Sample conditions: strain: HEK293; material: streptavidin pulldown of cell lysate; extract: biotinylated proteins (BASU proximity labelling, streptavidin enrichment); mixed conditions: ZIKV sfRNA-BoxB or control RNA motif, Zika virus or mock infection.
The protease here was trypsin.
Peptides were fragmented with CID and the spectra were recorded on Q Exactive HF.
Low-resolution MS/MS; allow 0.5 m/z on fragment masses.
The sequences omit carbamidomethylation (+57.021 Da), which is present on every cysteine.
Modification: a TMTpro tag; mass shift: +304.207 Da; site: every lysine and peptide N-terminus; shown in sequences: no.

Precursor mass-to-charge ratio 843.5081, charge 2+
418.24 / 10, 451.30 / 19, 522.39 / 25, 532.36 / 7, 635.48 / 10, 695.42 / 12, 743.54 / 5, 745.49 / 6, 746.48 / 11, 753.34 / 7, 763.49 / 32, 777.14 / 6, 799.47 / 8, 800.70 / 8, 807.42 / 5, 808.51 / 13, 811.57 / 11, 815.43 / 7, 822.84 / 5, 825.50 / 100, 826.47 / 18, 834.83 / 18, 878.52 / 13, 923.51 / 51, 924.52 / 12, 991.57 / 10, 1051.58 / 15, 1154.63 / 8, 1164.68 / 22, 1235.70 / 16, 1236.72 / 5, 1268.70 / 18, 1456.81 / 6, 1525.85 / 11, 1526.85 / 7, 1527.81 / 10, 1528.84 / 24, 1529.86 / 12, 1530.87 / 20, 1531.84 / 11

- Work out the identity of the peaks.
  * 451.30 = y1
* 522.39 = y2
* 635.48 = y3
* 763.49 = y4
* 878.52 = y5
* 991.57 = y6
* 1154.63 = y7
* 1268.70 = y8
* 418.24 = b1
* 532.36 = b2
* 695.42 = b3
* 808.51 = b4
* 923.51 = b5
* 1051.58 = b6
* 1164.68 = b7
* 1235.70 = b8
* 745.49 = y4-H2O
* 746.48 = y4-NH3
* 834.83 = precursor-H2O 2+
* 924.52 = b5 M+1
* 1236.72 = b8 M+1

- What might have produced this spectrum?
  1) LNYLDQIAK [99%]

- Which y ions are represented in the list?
  y1, y2, y3, y4, y5, y6, y7 and y8.

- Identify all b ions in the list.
  b1, b2, b3, b4, b5, b6, b7 and b8.

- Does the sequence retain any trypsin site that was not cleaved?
  Missed sites: 0.